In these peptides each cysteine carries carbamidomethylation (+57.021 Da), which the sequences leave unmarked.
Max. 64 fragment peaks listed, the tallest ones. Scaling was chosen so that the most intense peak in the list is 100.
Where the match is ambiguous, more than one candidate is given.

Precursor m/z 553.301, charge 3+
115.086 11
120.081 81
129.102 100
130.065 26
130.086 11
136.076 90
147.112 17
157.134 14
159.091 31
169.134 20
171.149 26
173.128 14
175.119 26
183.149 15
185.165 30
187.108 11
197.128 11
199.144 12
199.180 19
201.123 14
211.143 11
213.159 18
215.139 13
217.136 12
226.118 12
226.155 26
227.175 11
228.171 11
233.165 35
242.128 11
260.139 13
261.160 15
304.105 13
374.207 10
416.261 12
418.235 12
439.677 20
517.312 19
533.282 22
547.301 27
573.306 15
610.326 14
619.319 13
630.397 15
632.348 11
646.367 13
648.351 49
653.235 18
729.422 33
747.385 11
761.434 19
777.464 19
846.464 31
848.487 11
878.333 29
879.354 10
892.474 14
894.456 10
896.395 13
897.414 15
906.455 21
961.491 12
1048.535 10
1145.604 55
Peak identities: imm(W) 159.091 | y1 175.119 | a2 260.139 | y3 416.261 | y4 547.301 | y10 2+ 573.306 | b5 610.326 | y5 648.351 | y6 761.434 | y9 1048.535 | y10 1145.604
Peptide call: WTPKPSAELTMQLR
Est. probability: 0.90
Close rivals: none in contention
Modified residues: none
Chemical formula: C74H120N20O21S
Explained intensity: 20%
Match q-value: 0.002
Observed mass: 1656.881 Da
Residues whose order the peaks leave open: W1-K4, S6-E8, Q12-L13

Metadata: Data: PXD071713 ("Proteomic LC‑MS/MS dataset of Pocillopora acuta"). Derived from Pocillopora acuta. Experimental condition: material: whole larvae (pool of 10); time: stage 4 settler. Protease used: trypsin. Peptides were fragmented with HCD and the spectra were recorded on Q Exactive HF.